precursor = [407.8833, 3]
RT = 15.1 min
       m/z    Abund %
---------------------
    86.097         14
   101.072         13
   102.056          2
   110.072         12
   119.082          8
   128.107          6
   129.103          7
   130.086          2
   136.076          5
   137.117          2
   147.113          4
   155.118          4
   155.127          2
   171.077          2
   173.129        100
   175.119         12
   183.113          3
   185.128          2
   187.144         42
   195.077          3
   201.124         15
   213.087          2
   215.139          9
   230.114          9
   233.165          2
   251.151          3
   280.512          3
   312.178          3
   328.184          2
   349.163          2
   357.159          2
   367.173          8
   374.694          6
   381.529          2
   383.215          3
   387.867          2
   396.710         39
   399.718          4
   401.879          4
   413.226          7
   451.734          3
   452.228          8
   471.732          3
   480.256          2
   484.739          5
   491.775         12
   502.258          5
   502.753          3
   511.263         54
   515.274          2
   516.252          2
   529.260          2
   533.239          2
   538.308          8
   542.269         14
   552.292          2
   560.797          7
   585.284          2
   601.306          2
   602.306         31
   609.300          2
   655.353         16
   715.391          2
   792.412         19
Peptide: TVTQHLETHR, probability 99%
PTMs: none | Error: +1.5 ppm | Neutral mass: 1220.628 Da
Assignments: imm L/I at 86.097, imm Q at 101.072, imm E at 102.056, imm H at 110.072, a2 at 173.129, y1 at 175.119, b2-H2O at 183.113, b2 at 201.124, internal TQ at 230.114, internal HL at 251.151, y2 at 312.178, y5++ at 328.184, internal TQH-H2O at 349.163, internal TQH at 367.173, y6++ at 396.710, parent-H2O+++ at 401.879, y3 at 413.226, y7-H2O++ at 451.734, y7-NH3++ at 452.228, internal TQHL at 480.256, y8-H2O++ at 502.258, y8-NH3++ at 502.753, y8++ at 511.263, y4 at 542.269, y9++ at 560.797, y5 at 655.353, y6 at 792.412

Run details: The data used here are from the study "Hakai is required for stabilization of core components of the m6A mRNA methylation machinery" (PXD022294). This one is from Drosophila melanogaster. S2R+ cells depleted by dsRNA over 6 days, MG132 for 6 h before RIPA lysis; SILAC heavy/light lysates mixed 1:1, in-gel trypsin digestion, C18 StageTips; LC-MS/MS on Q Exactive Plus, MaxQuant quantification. Experimental condition: strain: S2R+; material: cells; silac mix: Hakai knockdown (heavy) vs lacZ control knockdown (light), forward. The sample was digested using trypsin. Instrument used: Q Exactive Plus. Fragmentation used: HCD.